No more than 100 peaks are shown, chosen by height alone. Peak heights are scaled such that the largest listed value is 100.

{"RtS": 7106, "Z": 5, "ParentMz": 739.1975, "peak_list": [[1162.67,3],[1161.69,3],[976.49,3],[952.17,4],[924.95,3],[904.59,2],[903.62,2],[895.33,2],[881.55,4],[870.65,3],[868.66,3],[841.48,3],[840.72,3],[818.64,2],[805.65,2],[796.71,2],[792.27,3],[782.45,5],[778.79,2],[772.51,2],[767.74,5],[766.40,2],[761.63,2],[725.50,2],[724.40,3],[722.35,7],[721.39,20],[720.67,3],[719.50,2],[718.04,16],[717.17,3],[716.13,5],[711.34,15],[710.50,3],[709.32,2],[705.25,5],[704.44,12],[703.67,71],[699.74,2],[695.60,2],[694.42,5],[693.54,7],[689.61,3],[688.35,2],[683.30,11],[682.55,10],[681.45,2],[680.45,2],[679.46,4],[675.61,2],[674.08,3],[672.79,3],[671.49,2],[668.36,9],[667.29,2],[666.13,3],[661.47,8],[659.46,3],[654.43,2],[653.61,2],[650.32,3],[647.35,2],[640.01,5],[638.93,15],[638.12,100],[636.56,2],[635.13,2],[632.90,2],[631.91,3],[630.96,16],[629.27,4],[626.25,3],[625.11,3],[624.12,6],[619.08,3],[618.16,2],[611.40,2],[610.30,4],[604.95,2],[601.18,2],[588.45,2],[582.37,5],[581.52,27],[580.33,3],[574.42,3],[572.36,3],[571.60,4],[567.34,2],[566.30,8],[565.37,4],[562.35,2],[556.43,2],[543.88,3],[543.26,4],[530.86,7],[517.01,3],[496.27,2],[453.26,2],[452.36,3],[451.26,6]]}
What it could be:
1) [+304.2071]-FNIGGPTSSIPILC[+57.0215]SYFFDEGPPVLLDK[+304.2071]	90%
Modifications: a TMTpro tag on the N-terminus, carbamidomethylation on C14 and a TMTpro tag on K28 | Molecular formula: C160[13C]14H265N33[15N]4O48S | Share of listed intensity explained: 2% | Protein: Retinol-binding protein 3 (RBP3, P10745) | Protein positions: 1083-1110 | Precursor neutral mass: 3690.951 Da | Residues whose order the peaks leave open: F1-D27
Peak labels: 451.26: y1 | 566.30: y2 or b2

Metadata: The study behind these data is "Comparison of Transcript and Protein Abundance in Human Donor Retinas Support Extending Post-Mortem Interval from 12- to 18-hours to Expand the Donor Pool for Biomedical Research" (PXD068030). Taxon: Homo sapiens. Sample conditions: material: retina (macular punch inferior to fovea); mixed in multiplex: post-mortem interval 12 h and 18 h, 7 donors; fraction: high pH fraction 35% acetonitrile. For digestion, trypsin was used. The mass spectrometer used was Orbitrap Eclipse, with CID as the fragmentation method. Expect fragment mass errors of up to 0.5 m/z.